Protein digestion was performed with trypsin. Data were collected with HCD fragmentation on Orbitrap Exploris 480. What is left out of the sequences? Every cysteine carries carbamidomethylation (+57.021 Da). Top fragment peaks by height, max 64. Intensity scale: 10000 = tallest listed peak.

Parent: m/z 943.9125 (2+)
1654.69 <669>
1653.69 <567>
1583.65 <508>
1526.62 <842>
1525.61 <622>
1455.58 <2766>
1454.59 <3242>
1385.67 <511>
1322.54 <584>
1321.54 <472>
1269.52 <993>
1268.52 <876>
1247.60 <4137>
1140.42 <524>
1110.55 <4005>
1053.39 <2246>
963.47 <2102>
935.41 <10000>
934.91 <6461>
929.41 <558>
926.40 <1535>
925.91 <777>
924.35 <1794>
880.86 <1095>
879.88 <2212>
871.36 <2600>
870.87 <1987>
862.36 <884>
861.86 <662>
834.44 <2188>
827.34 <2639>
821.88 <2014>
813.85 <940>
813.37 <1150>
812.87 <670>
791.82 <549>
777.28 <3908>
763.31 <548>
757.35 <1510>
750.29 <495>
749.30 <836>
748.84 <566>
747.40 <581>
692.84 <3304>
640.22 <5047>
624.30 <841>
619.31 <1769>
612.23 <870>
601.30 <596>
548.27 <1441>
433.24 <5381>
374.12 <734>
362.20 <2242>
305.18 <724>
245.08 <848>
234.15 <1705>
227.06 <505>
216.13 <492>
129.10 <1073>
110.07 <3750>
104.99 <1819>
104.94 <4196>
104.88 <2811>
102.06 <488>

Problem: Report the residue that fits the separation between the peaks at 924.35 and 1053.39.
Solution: The match is glutamate (E): gap 129.04, residue mass 129.04.

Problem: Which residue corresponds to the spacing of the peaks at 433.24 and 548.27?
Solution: Here the gap is 115.03, a match for aspartate (D) with its residue mass of 115.03.

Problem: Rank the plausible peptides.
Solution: [+42.0106]-SDEEHHFESKADAGASK
Probability correct: 0.99

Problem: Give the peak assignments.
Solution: 234.15 = y(2) +SK, 305.18 = y(3) +A, 362.20 = y(4) +G, 433.24 = y(5) +A, 548.27 = y(6) +D, 619.31 = y(7) +A, 747.40 = y(8) +K, 834.44 = y(9) +S, 963.47 = y(10) +E, 1110.55 = y(11) +F, 1247.60 = y(12) +H, 624.30 = y(12)(2+), 692.84 = y(13)(2+) +H, 757.35 = y(14)(2+) +E, 821.88 = y(15)(2+) +E, 245.08 = b(2) +[+42.0106]-SD, 374.12 = b(3) +E, 640.22 = b(5) +EH, 777.28 = b(6) +H, 924.35 = b(7) +F, 1053.39 = b(8) +E, 1140.42 = b(9) +S, 1268.52 = b(10) +K, 1454.59 = b(12) +AD, 1525.61 = b(13) +A, 763.31 = b(13)(2+), 791.82 = b(14)(2+) +G, 1653.69 = b(15) +A, 827.34 = b(15)(2+), 870.87 = b(16)(2+) +S, 129.10 = y(1)-H2O, 216.13 = y(2)-H2O, 601.30 = y(7)-H2O, 748.84 = y(14)-NH3(2+), 812.87 = y(15)-H2O(2+), 813.37 = y(15)-NH3(2+), 227.06 = b(2)-H2O, 1321.54 = b(11)-H2O, 1322.54 = b(11)-NH3, 861.86 = b(16)-H2O(2+), 102.06 = a(1), 612.23 = a(5), 934.91 = parent-H2O(2+), 935.41 = parent-NH3(2+), 110.07 = imm(H), 862.36 = b(16)-H2O(2+)+i, 1269.52 = b(10)+i, 1526.62 = b(13)+i, 1654.69 = b(15)+i